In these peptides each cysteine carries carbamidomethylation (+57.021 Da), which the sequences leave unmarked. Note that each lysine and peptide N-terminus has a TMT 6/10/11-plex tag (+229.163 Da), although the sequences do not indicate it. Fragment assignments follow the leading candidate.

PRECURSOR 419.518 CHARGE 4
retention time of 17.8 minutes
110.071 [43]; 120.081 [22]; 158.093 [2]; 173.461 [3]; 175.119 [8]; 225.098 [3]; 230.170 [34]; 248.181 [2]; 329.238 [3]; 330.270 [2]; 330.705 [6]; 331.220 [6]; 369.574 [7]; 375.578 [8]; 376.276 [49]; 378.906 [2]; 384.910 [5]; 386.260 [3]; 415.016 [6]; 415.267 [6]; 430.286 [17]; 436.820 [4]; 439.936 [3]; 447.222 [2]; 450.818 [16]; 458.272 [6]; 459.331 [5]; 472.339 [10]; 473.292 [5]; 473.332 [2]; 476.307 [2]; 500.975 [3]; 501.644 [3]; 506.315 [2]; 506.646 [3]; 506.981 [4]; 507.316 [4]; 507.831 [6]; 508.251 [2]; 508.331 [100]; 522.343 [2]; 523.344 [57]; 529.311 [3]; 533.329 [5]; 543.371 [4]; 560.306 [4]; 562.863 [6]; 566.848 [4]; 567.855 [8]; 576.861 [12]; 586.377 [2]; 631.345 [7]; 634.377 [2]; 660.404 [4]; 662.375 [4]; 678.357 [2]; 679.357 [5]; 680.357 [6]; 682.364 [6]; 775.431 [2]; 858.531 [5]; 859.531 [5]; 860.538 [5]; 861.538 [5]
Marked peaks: 376.276 y1+, 523.344 y2+, 660.404 y3+, 330.705 y3++, 775.431 y4+, 566.848 y5++, 331.220 b1+, 430.286 b2+, 543.371 b3+, 450.818 b4++, 508.331 b5++, 576.861 b6++, 384.910 b6+++, 506.315 y2-NH3+, 567.855 b6-H2O++, 415.016 precursor-H2O++++, 473.292 int. KD, 586.377 int. IKD, 110.071 imm H, 120.081 imm F, 230.170 cleaved tag, 415.267 precursor-H2O++++ isotope
Peptide matches: {"TVIKDHFK": "99%"}
Modified residues: only the fixed ones | Formula: C70[13C]12H134N15[15N]3O18 | Monoisotopic mass: 1674.0437 Da | Explained intensity: 70% | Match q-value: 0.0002

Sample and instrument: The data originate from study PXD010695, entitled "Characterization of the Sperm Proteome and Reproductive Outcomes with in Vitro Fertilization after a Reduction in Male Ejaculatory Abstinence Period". The sample was sourced from Homo sapiens. Sample details: material: sperm from semen; clinical group: normal. The proteins were cleaved with trypsin. Run on Orbitrap Fusion, fragmented with HCD.